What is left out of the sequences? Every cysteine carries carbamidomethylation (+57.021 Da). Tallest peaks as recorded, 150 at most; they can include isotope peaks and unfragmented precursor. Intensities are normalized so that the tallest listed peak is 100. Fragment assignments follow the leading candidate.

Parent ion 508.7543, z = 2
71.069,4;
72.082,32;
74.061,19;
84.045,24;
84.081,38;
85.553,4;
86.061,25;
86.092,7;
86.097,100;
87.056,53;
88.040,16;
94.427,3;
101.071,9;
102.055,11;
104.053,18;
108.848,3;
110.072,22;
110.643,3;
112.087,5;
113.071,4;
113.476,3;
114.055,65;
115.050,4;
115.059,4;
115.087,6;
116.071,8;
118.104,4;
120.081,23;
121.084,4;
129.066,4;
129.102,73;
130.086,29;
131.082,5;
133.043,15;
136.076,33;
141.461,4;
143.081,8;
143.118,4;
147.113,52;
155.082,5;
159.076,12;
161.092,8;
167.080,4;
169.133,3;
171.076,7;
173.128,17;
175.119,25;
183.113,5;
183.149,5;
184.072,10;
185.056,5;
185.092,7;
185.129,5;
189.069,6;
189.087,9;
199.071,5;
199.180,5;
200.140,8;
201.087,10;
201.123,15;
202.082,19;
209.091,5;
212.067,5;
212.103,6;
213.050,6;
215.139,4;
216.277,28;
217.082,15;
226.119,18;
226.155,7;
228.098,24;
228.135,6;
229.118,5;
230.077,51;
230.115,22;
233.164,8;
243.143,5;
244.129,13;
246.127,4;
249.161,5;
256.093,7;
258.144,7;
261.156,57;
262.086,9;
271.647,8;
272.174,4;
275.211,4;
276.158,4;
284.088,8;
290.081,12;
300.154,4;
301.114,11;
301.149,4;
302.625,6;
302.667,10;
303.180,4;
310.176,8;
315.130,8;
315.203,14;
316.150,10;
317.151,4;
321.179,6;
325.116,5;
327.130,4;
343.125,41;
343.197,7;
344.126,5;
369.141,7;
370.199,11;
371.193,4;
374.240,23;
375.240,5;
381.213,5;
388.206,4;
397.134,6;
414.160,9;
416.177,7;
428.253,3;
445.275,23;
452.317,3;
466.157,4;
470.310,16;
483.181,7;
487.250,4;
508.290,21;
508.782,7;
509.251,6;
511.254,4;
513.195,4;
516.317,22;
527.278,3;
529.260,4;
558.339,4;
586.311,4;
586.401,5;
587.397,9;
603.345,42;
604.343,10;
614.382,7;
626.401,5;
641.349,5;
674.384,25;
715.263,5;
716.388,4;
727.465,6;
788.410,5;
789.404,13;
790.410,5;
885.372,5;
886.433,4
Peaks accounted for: y1 147.113, y2 261.156, y3 374.240, y4 445.275, y5 516.317, y6 603.345, y7 674.384, y8 789.404, b1 114.055, b2 228.098, b3 343.125, b4 414.160, y1-18 129.102, y1-17 130.086, y2-18 243.143, y2-17 244.129, y4-17 428.253, y9-17 886.433, b3-18 325.116, b4-17 397.134, b5-18 483.181, a1 86.061, a3 315.130, internal-ASA-18 212.103, internal-ASA 230.115, internal-NDA 301.114, internal-ASAA 301.149, internal-SAAL 343.197, immonium K-17 84.081, immonium L/I 86.097, immonium N 87.056, immonium D 88.040, b1 isotope 115.059, b3 isotope 344.126, y3 isotope 375.240, y8 isotope 790.410
First choice: [Acetyl]-ANDASAALNK
Certainty: 0.99
Modified residues: acetylation on the N-terminus | Formula: C41H69N13O17 | Theoretical neutral mass: 1015.4934 Da | Precursor error: +0.6 ppm | Explained intensity: 47% | Bonds covered: 9 of 9 | Taxon: Echinococcus multilocularis | Precursor neutral mass: 1015.494 Da | Residues the ladder does not order: none

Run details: The sample originates from Echinococcus multilocularis. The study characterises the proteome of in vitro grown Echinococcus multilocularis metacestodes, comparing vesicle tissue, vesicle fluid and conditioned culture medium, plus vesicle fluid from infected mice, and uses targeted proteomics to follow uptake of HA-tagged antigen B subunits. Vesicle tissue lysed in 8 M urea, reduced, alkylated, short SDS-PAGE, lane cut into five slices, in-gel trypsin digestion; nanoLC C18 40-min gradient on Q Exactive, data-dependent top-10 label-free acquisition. Experimental condition: material: metacestode vesicle tissue; method: nanoLC C18, Q Exactive, data-dependent label-free. For digestion, trypsin was used. Fragmentation = HCD.